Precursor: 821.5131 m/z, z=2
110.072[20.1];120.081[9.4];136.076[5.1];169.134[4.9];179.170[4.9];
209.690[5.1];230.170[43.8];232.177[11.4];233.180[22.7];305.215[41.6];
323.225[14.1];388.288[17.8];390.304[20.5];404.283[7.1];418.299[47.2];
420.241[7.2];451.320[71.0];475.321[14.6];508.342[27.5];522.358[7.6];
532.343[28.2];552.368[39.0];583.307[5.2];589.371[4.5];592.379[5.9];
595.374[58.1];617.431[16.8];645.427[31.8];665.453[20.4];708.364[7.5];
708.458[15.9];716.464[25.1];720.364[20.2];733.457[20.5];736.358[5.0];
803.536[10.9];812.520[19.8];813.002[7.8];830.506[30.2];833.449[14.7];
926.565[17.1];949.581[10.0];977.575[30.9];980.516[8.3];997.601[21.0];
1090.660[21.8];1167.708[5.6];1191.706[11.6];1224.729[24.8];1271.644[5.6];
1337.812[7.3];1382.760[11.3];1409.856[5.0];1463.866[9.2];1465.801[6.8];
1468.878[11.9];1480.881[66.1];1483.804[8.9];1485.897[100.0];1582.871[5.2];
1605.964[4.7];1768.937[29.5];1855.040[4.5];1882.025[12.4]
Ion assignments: {"120.081": "imm. F", "305.215": "tag ion", "390.304": "a1", "418.299": "b1", "451.320": "y1", "475.321": "b2", "532.343": "b3", "552.368": "y2", "617.431": "a4", "645.427": "b4", "665.453": "y3", "716.464": "b5", "812.520": "y4", "813.002": "precursor-NH3(2+)", "830.506": "b6", "926.565": "y5", "949.581": "a7", "977.575": "b7", "997.601": "y6", "1090.660": "b8", "1167.708": "y8", "1191.706": "b9", "1224.729": "y9"}
Likeliest peptide: (+304.21)-LGGIANFLTK(+304.21)
Probability correct: 99%
Other contenders: none
Formula: C64[13C]14H130N14[15N]4O19 | Error: +0.3 ppm | Share of listed intensity explained: 46% | Bond coverage: 9 of 9 | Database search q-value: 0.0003 | Taxon: Python bivittatus

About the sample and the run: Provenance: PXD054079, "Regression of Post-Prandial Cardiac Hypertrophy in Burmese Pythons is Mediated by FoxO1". This sample is of Python bivittatus origin. The sample: material: heart ventricle tissue; mixed: pooled feeding timepoints (TMT multiplex). Digestion: trypsin. Measurements were performed with Q Exactive HF-X as the instrument. These are deconvoluted peaks, so an ion of higher charge, the precursor included, can appear at its 1+ m/z.